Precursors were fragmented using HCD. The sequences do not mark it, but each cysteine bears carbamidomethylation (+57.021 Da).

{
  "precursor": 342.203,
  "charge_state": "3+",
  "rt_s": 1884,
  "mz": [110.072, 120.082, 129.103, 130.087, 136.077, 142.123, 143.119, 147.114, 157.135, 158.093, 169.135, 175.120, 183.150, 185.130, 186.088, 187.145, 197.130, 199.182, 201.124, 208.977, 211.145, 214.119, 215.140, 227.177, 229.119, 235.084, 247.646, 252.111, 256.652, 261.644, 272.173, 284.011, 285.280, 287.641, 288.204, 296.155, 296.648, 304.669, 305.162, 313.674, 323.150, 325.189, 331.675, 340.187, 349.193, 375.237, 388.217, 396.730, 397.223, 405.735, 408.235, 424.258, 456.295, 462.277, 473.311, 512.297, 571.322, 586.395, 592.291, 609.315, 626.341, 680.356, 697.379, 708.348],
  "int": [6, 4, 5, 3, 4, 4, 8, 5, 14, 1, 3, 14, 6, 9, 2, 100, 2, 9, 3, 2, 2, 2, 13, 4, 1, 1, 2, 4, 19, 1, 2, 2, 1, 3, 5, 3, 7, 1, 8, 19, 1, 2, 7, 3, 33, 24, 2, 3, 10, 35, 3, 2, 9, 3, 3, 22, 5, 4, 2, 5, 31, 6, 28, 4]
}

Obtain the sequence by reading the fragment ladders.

A precursor at m/z 342.203 with charge 3+ means a neutral mass of 1023.587 Da.

The y-ion series, read from the C-terminus, with a start of 19.018 (water plus a proton):
y1 175.120: +156.102 = R
y2 288.204: +113.084 = L/I
y3 375.237: +87.033 = S
y4 512.297: +137.060 = H
y5 626.341: +114.044 = N
y6 697.379: +71.038 = A
Taking the last y ion from MH+ leaves 327.22 = an unassigned stretch

From these steps alone: (327.22 Da)ANHSLR. L is written for L/I.

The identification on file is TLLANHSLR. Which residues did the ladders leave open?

Gap 327.22 -> TLL (327.216)
Its calculated mass is 1023.583 Da, and the precursor gives 1023.587.

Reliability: secure, 99%
Interpreted peaks: 110.072 H immonium | 157.135 int(LA-CO) | 158.093 y1-NH3 | 175.120 y1 | 185.130 int(LA) | 186.088 int(AN) | 187.145 a2 | 197.130 b2-H2O | 199.182 int(LL-CO) | 201.124 int(SL) | 215.140 b2 | 227.177 int(LL) | 247.646 y4-H2O 2+ | 252.111 int(NH) | 256.652 y4 2+ | 288.204 y2 | 304.669 y5-H2O 2+ | 305.162 y5-NH3 2+ | 313.674 y5 2+ | 323.150 int(ANH) | 340.187 y6-H2O 2+ | 349.193 y6 2+ | 375.237 y3 | 396.730 y7-H2O 2+ | 397.223 y7-NH3 2+ | 405.735 y7 2+ | 462.277 y8 2+ | 512.297 y4 | 609.315 y5-NH3 | 626.341 y5 | 680.356 y6-NH3 | 697.379 y6